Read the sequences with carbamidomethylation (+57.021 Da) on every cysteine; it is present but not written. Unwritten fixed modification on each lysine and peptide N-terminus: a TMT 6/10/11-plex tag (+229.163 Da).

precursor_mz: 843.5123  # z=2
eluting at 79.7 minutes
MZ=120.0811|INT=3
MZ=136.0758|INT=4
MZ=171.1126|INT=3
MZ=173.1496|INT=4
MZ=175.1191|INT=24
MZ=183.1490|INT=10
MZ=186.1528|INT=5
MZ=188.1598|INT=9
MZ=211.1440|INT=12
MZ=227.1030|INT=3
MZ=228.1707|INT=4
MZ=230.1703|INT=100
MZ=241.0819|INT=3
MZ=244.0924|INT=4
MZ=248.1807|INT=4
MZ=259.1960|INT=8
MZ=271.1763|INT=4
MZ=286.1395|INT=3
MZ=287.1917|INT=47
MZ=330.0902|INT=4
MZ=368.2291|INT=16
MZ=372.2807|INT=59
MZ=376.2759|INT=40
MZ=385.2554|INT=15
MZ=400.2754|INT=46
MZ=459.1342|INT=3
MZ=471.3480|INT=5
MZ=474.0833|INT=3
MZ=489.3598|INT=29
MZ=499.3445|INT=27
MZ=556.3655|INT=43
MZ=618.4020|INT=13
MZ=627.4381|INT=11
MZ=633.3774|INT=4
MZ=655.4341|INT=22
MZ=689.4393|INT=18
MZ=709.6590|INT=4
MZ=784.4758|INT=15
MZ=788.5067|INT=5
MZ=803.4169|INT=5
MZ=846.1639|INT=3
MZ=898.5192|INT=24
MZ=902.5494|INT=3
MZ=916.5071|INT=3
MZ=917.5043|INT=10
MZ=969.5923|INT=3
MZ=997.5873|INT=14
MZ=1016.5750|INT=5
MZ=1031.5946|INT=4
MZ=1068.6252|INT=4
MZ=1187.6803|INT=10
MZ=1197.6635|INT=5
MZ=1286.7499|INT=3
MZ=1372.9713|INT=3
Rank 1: GIVGVENVAELK
Probability: 0.99
Monoisotopic mass: 1685.0129 Da
Mass error: -1.7 ppm
Share of listed intensity explained: 77%
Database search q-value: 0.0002
Protein's organism: Mus musculus
Precursor neutral mass: 1685.010 Da
Order not shown by the fragments: none
Fragment annotation:
MZ=120.0811|INT=3 ?
MZ=136.0758|INT=4 ?
MZ=171.1126|INT=3 internal VA
MZ=173.1496|INT=4 ?
MZ=175.1191|INT=24 ?
MZ=183.1490|INT=10 ?
MZ=186.1528|INT=5 ?
MZ=188.1598|INT=9 ?
MZ=211.1440|INT=12 ?
MZ=227.1030|INT=3 ?
MZ=228.1707|INT=4 ?
MZ=230.1703|INT=100 tag ion
MZ=241.0819|INT=3 ?
MZ=244.0924|INT=4 internal EN
MZ=248.1807|INT=4 ?
MZ=259.1960|INT=8 a1
MZ=271.1763|INT=4 ?
MZ=286.1395|INT=3 internal GVE
MZ=287.1917|INT=47 b1
MZ=330.0902|INT=4 ?
MZ=368.2291|INT=16 ?
MZ=372.2807|INT=59 a2
MZ=376.2759|INT=40 y1
MZ=385.2554|INT=15 ?
MZ=400.2754|INT=46 b2
MZ=459.1342|INT=3 ?
MZ=471.3480|INT=5 a3
MZ=474.0833|INT=3 ?
MZ=489.3598|INT=29 y2
MZ=499.3445|INT=27 b3
MZ=556.3655|INT=43 b4
MZ=618.4020|INT=13 y3
MZ=627.4381|INT=11 a5
MZ=633.3774|INT=4 ?
MZ=655.4341|INT=22 b5
MZ=689.4393|INT=18 y4
MZ=709.6590|INT=4 ?
MZ=784.4758|INT=15 b6
MZ=788.5067|INT=5 y5
MZ=803.4169|INT=5 ?
MZ=846.1639|INT=3 ?
MZ=898.5192|INT=24 b7
MZ=902.5494|INT=3 y6
MZ=916.5071|INT=3 ?
MZ=917.5043|INT=10 ?
MZ=969.5923|INT=3 a8
MZ=997.5873|INT=14 b8
MZ=1016.5750|INT=5 ?
MZ=1031.5946|INT=4 y7
MZ=1068.6252|INT=4 b9
MZ=1187.6803|INT=10 y9
MZ=1197.6635|INT=5 b10
MZ=1286.7499|INT=3 y10
MZ=1372.9713|INT=3 ?

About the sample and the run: The specimen is from Mus musculus. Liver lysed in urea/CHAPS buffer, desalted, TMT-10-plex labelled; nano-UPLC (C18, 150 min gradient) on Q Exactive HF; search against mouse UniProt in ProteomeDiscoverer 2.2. The sample: material: liver. Protease: trypsin. Instrument for these spectra: Q Exactive HF.